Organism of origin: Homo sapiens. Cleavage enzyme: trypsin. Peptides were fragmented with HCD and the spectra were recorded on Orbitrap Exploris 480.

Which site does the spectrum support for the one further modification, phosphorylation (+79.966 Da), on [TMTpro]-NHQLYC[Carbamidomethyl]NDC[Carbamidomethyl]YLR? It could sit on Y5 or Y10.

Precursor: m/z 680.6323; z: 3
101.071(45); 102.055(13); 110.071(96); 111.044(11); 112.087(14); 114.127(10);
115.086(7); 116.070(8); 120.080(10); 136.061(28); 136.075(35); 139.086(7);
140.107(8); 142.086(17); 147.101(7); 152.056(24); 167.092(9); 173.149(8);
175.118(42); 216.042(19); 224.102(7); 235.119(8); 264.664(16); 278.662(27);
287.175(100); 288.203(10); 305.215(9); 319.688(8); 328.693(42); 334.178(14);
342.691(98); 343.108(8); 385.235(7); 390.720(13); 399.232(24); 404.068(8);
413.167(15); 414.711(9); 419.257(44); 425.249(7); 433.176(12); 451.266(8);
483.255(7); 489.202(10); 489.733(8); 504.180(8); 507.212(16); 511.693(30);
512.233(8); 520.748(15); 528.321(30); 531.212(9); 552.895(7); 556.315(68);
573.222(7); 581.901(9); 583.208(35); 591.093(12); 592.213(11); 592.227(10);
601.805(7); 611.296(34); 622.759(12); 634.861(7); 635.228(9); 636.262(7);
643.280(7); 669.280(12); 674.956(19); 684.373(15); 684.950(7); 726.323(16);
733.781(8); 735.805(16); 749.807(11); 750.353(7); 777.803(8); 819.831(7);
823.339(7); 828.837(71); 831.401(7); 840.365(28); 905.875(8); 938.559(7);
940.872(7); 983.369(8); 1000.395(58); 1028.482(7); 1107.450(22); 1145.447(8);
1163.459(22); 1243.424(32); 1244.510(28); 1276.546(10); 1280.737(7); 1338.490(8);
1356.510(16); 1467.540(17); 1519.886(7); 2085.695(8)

The site turns out to be Y5: [TMTpro]-NHQLY[Phospho]C[Carbamidomethyl]NDC[Carbamidomethyl]YLR. Y5, not Y10, is consistent with y4 at 611.296, y6 at 840.365 and y7 at 1000.395.

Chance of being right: 99%
Peaks accounted for: 342.691 b3^2; 110.071 H immonium; 556.315 b2; 1000.395 y7; 101.071 Q immonium; 419.257 b1; 175.118 y1; 136.075 Y immonium; 611.296 y4; 1243.424 y8; 528.321 a2; 840.365 y6; 278.662 b2^2; 399.232 b4^2; 674.956 parent-NH3^3; 216.042 Y(ph) immonium; 1467.540 y10-NH3; 726.323 y5; 1356.510 y9; 684.373 b3; 520.748 b5^2; 112.087 R-NH3 immonium; 334.178 b3-NH3^2; 390.720 b4-NH3^2; 288.203 y2; 305.215 tag ion; 451.266 y3; 733.781 y10-H2O^2; 512.233 b5-NH3^2; 1338.490 y9-H2O; 404.068 Y[Phospho]C[Carbamidomethyl] internal; 983.369 y7-NH3; 823.339 y6-NH3